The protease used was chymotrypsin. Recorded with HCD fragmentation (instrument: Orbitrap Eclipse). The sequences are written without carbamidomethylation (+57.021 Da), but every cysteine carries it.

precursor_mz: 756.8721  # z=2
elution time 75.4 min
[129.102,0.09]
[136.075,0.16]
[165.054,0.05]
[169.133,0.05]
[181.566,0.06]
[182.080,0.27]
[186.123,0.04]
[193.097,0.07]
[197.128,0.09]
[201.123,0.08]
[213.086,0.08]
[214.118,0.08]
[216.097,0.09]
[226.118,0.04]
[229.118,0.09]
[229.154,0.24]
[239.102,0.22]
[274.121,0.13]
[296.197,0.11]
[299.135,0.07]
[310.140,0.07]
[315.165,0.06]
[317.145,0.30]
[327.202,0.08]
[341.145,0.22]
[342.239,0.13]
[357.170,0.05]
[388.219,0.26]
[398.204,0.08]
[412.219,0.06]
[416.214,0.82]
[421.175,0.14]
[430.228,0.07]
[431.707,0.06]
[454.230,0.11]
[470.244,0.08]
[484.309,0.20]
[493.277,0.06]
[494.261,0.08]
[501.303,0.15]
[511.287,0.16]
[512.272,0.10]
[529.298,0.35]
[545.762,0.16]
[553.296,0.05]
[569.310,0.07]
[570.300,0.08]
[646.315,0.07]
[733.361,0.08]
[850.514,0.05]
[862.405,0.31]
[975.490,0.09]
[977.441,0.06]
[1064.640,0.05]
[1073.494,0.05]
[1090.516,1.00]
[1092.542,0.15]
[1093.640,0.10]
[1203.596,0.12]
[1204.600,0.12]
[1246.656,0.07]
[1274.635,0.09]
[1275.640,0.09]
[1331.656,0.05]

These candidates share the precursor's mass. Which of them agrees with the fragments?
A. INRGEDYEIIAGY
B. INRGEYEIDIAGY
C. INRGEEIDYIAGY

B, sequence INRGEYEIDIAGY.

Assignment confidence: very strong, 99%
Marked peaks: 182.080 is y1, 239.102 is y2, 310.140 is y3, 570.300 is b5, 733.361 is b6, 862.405 is b7, 431.707 is b7(2+), 975.490 is b8, 1090.516 is b9, 545.762 is b9(2+), 1203.596 is b10, 1274.635 is b11, 1331.656 is b12, 1073.494 is b9-NH3, 136.075 is imm(Y), 1204.600 is b10 M+1, 1275.640 is b11 M+1